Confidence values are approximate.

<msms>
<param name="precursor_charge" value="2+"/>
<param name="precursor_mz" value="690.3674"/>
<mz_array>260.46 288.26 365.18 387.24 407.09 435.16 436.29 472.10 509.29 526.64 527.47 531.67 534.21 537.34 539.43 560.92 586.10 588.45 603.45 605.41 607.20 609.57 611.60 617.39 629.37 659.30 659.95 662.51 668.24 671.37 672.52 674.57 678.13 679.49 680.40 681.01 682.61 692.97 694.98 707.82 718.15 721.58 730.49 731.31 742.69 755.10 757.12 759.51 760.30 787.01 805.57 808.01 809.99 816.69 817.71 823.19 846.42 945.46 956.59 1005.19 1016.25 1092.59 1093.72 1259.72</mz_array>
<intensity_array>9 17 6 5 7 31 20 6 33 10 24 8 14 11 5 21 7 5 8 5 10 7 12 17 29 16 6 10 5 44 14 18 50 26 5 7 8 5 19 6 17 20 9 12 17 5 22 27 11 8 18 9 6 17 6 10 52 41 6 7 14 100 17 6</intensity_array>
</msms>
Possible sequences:
1) [+57.0215]-TEFVSPLSAMIK | likely
Interpreted peaks: y6 at 662.51, y7 at 759.51, y8 at 846.42, y9 at 945.46, y10 at 1092.59, y11^2 at 611.60, b2 at 288.26, b3 at 435.16, b4 at 534.21, b6 at 718.15, a3 at 407.09, y10 13C at 1093.72

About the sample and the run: This sample is of Serendipita vermifera MAFF 305830 origin. Sample details: method: 2D LC-MS/MS, LTQ Orbitrap. Digest: trypsin. Fragment masses are of low resolution, good to about 0.5 m/z.